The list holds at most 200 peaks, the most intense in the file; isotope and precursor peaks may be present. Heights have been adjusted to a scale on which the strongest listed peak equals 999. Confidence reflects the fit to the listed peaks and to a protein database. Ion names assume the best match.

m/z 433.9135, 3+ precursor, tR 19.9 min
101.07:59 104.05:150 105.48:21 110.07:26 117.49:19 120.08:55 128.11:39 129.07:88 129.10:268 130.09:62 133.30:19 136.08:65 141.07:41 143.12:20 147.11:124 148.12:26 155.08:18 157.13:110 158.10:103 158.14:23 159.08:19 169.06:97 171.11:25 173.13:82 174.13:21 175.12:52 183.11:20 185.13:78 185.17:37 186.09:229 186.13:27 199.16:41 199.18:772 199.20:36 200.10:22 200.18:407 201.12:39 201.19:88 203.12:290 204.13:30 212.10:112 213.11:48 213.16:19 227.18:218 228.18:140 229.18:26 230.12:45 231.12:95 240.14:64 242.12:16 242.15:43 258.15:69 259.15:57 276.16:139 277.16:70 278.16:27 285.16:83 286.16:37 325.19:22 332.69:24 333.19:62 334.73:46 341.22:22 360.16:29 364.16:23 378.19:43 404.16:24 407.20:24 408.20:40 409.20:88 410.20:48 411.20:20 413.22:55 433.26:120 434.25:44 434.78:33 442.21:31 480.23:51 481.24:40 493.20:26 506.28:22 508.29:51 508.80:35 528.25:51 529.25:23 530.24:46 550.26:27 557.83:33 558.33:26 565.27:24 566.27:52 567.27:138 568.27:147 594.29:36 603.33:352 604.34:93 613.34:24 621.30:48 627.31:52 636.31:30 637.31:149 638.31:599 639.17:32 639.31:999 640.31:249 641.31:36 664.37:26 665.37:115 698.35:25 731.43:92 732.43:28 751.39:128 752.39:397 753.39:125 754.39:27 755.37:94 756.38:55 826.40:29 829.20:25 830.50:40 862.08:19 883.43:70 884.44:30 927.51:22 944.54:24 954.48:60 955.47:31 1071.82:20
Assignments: 175.12 = y1+ +R | 506.28 = y4+ +SLM | 603.33 = y5+ +P | 731.43 = y6+ +K | 830.50 = y7+ +V | 944.54 = y8+ +N | 508.29 = y9++ +A | 557.83 = y10++ +V | 186.09 = b2+ +GQ | 285.16 = b3+ +V | 927.51 = y8-NH3+ | 613.34 = y11-NH3++ | 169.06 = b2-NH3+ | 101.07 = immonium Q | 104.05 = immonium M | 286.16 = b3+ isotope | 508.80 = y9++ isotope | 558.33 = y10++ isotope | 732.43 = y6+ isotope
Leading candidate: GQVANVKPSLMR
Confidence in the match: highly likely, 90%
Modified residues: none | Calculated monoisotopic mass: 1298.7129 Da | Precursor mass error: +4.4 ppm | Share of listed intensity explained: 13% | Bond coverage: 8 of 11 | Source protein: Large ribosomal subunit protein bL9m (MRPL50, P53724) | Position in protein: 35-46 | Protein's organism: Saccharomyces cerevisiae | Residues whose order the peaks leave open: G1-Q2, S9-M11
Another precursor seems to contribute: MVLAGAGAVDHEK (3+, m/z 433.23): 147.11 = y1+ | 231.12 = b2+ | 276.16 = y2+ | 413.22 = y3+ | 528.25 = y4+ | 627.31 = y5+ | 698.35 = y6+ | 755.37 = y7+ | 883.43 = y9+

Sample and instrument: Sample species: Saccharomyces cerevisiae. The sample: material: mitochondria; genotype: wild type; method: Orbitrap Exploris 480, DDA positive mode. Protease used: trypsin. Fragmentation was done with HCD.